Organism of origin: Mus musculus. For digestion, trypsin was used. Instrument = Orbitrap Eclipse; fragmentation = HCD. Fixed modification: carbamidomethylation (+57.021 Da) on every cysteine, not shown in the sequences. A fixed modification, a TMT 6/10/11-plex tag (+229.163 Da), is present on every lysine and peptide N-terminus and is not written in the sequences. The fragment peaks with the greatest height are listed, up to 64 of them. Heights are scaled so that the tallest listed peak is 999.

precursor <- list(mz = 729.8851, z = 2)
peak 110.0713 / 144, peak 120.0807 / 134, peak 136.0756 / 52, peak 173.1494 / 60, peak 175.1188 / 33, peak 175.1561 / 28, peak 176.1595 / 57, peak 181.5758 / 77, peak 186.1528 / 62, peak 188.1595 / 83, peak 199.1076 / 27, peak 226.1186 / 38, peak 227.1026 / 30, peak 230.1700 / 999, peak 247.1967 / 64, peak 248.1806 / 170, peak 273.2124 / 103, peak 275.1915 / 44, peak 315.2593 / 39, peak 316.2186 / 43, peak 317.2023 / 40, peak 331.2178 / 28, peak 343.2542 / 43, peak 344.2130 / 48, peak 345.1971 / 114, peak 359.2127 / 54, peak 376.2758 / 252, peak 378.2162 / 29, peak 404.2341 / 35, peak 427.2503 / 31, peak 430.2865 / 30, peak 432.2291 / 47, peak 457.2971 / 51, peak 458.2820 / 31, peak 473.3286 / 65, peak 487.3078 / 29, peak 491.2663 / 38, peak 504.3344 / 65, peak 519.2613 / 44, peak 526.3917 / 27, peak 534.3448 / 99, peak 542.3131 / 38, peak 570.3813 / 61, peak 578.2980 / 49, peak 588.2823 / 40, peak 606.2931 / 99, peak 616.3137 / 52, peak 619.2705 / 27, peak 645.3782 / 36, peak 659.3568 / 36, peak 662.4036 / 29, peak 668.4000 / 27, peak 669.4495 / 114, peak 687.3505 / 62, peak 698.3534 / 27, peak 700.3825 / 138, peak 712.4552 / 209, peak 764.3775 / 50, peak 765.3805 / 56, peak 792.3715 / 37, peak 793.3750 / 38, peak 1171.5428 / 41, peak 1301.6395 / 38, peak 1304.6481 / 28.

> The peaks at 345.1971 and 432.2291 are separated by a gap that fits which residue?
The step is 87.0320; serine (S) has residue mass 87.0320 and matches it.

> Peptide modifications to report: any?
No, nothing to report.

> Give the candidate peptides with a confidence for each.
#1 DSSSWYQK | firm, 99%

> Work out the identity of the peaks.
376.2758: y1
504.3344: y2
345.1971: b1
432.2291: b2
519.2613: b3
606.2931: b4
792.3715: b5
487.3078: y2-NH3
588.2823: b4-H2O
317.2023: a1
404.2341: a2
491.2663: a3
578.2980: a4
764.3775: a5
136.0756: imm. Y
230.1700: tag ion
793.3750: b5 M+1

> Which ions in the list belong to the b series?
b1, b2, b3, b4 and b5.

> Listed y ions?
y1 and y2.

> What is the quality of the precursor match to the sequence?
The deviation from the calculated m/z of 729.8851 is 0.0 ppm.